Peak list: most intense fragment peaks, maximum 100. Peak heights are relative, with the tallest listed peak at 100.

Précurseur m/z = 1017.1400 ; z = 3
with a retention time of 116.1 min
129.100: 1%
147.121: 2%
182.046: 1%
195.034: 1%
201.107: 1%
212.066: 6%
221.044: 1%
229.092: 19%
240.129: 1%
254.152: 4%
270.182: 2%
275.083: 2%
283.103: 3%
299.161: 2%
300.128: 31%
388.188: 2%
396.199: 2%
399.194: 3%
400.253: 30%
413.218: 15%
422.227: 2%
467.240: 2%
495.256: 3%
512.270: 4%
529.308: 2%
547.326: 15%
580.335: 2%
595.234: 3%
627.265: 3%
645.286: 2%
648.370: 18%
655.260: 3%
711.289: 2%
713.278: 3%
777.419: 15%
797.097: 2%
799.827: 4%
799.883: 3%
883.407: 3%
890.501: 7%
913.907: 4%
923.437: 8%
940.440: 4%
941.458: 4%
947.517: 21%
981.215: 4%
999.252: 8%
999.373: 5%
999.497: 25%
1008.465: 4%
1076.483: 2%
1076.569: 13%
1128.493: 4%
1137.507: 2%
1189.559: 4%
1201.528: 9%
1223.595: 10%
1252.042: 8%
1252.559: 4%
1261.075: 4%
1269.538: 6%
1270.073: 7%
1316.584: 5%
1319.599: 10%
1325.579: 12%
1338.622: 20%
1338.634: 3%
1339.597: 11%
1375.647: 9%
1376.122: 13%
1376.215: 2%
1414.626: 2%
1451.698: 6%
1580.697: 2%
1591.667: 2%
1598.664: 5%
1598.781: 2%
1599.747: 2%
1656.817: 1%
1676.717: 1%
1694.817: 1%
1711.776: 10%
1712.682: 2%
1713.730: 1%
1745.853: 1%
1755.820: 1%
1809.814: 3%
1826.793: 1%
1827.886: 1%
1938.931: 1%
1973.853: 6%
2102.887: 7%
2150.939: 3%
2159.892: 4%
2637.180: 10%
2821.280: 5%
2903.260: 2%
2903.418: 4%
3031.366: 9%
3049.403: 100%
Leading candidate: NNAIVC[+57.0215]NIGHFDNEIDM[+15.9949]EGLETFPGVK 0.99
Modifications: carbamidomethylation on C6 and oxidation on M17
Molecular formula: C131H201N35O45S2
Theoretical neutral mass: 3048.3957 Da
Intensity explained: 67%
Backbone bonds with an ion: 18 of 26
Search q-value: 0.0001
Precursor neutral mass: 3048.398 Da
Ion assignments: 400.25 y4, 547.33 y5, 648.37 y6, 777.42 y7, 890.50 y8, 947.52 y9, 1076.57 y10, 1223.60 y11, 1338.62 y12, 1451.70 y13, 1694.82 y15, 1809.81 y16, 2150.94 y19, 1189.56 y21++, 2637.18 y23, 1375.65 y24++, 2821.28 y25, 229.09 b2, 300.13 b3, 413.22 b4, 1711.78 b15, 1826.79 b16, 913.91 b16++, 1973.85 b17, 2102.89 b18, 2159.89 b19, 1201.53 b21++, 1252.04 b22++, 1325.58 b23++, 2903.26 b26, 129.10 y1-H2O, 1261.08 y22-NH3++, 212.07 b2-NH3, 283.10 b3-NH3, 495.26 b5-NH3, 1076.48 b10-NH3, 1580.70 b14-H2O, 1128.49 b20-NH3++, 1316.58 b23-H2O++, 3049.40 prec

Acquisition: Conditions of this sample: organism: Physcomitrella patens. Enzyme used for proteolysis: trypsin. Tandem mass spectra were obtained on TripleTOF 5600.